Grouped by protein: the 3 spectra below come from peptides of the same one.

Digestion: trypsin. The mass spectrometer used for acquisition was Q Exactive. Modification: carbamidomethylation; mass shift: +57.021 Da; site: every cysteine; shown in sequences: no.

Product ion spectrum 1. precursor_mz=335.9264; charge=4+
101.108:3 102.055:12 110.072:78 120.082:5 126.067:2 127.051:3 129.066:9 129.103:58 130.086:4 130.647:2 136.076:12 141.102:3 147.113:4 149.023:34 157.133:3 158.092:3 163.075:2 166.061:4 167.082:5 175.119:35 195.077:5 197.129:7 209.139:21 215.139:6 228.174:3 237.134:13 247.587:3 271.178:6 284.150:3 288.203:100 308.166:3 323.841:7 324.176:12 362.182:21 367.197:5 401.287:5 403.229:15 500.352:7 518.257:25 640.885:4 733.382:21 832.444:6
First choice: EEIHVSKDDIR
Confidence: high, 99%
Identified fragments:
mz,ion
101.11,imm K
102.06,a1
110.07,imm H
158.09,y1-NH3
175.12,y1
209.14,internal-HV-CO
237.13,internal-HV
271.18,y2-NH3
288.20,y2
323.84,y8+++
367.20,y6++
403.23,y3
518.26,y4
733.38,y6
832.44,y7

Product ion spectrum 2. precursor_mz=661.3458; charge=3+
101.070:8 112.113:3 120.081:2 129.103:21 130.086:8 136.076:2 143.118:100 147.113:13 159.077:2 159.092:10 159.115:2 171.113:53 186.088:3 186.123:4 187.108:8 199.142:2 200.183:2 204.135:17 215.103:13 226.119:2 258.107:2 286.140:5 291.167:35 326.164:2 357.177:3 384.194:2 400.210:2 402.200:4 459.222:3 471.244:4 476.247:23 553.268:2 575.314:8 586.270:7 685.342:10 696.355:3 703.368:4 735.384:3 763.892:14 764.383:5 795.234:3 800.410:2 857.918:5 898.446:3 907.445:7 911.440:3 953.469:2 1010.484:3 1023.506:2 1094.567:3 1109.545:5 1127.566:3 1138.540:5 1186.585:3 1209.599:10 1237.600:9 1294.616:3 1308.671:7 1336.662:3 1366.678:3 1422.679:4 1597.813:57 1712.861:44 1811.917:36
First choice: AVVDAGWRPQAQQVGQSGK
Confidence: high, 99%
Identified fragments:
mz,ion
101.07,imm Q
129.10,y1-H2O
130.09,y1-NH3
143.12,a2
147.11,y1
159.09,imm W
171.11,b2
186.09,internal-GQ
186.12,y2-H2O
187.11,y2-NH3
199.14,internal-VV
204.14,y2
215.10,internal-VD
226.12,internal-PQ
286.14,internal-VDA
291.17,y3
400.21,internal-GWR
402.20,y4-NH3
459.22,y5-NH3
471.24,internal-AGWR
476.25,y5
575.31,y6
703.37,y7
735.38,y13++
763.89,y14++
1597.81,y15
1712.86,y16
1811.92,y17

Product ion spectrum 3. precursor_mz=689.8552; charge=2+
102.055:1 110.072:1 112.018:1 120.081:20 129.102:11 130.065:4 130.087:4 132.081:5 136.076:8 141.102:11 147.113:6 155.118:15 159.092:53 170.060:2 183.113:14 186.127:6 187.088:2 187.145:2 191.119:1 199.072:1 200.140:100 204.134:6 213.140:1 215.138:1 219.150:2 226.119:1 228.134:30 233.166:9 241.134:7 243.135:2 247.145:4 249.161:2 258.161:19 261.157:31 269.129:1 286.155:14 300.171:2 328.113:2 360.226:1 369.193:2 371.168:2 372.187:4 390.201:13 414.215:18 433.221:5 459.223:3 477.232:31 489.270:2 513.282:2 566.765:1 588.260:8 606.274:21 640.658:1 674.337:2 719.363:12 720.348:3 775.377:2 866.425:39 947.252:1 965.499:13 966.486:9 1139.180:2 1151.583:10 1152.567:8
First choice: NIWVFIESEGGK
Confidence: high, 99%
Identified fragments:
mz,ion
102.06,imm E
120.08,imm F
129.10,y1-H2O
130.09,y1-NH3
147.11,y1
159.09,imm W
200.14,a2
204.13,y2
215.14,internal-IE-CO
219.15,internal-VF-CO
228.13,b2
243.14,internal-IE
247.15,internal-VF
258.16,internal-WV-CO
261.16,y3
286.16,internal-WV
300.17,internal-IW
372.19,y4-H2O
390.20,y4
414.22,b3
433.22,internal-WVF
459.22,y5-H2O
477.23,y5
489.27,internal-VFIE
513.28,b4
588.26,y6-H2O
606.27,y6
719.36,y7
866.43,y8
965.50,y9
1151.58,y10

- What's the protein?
  Electron transfer flavoprotein subunit alpha (TPE_1253, S5ZZM0, Treponema pedis).

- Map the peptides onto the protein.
  NIWVFIESEGGK (9-20), EEIHVSKDDIR (186-196), AVVDAGWRPQAQQVGQSGK (250-268).

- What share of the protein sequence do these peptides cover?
  Coverage = 42/336 residues = 12%.